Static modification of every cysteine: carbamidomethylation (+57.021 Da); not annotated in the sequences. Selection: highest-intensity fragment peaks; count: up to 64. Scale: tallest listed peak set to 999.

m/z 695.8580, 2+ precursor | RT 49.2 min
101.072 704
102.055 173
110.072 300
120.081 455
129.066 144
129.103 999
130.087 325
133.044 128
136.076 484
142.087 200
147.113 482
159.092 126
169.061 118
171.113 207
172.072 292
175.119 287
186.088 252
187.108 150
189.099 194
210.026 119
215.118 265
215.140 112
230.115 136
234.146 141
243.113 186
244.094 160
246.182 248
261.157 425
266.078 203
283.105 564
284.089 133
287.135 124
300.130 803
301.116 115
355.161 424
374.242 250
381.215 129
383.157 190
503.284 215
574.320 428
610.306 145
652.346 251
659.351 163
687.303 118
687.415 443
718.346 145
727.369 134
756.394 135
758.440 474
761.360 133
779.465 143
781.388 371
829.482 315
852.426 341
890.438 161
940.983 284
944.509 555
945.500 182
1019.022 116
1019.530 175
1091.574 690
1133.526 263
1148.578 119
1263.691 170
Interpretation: NGQFDAALAEINK
Estimated probability: 99%
Modified residues: none
Formula: C60H95N17O21
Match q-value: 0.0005
Precursor neutral mass: 1389.701 Da
Stretches of unproven order: N1-G2
Annotation:
| m/z | ion |
|---|---|
| 101.072 | imm(Q) |
| 102.055 | imm(E) |
| 120.081 | imm(F) |
| 129.103 | y1-H2O |
| 130.087 | y1-NH3 |
| 147.113 | y1 |
| 172.072 | b2 |
| 261.157 | y2 |
| 283.105 | b3-NH3 |
| 300.130 | b3 |
| 374.242 | y3 |
| 503.284 | y4 |
| 574.320 | y5 |
| 687.415 | y6 |
| 758.440 | y7 |
| 829.482 | y8 |
| 944.509 | y9 |
| 1091.574 | y10 |

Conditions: Derived from Cohnella sp. Conditions of this sample: strain: 56 VKM B-36720; genome: JAZDQE000000000; material: culture supernatant (secretome); extract: in-gel tryptic digest. Proteins were proteolysed with trypsin. Acquisition details: instrument Q Exactive HF, fragmentation HCD.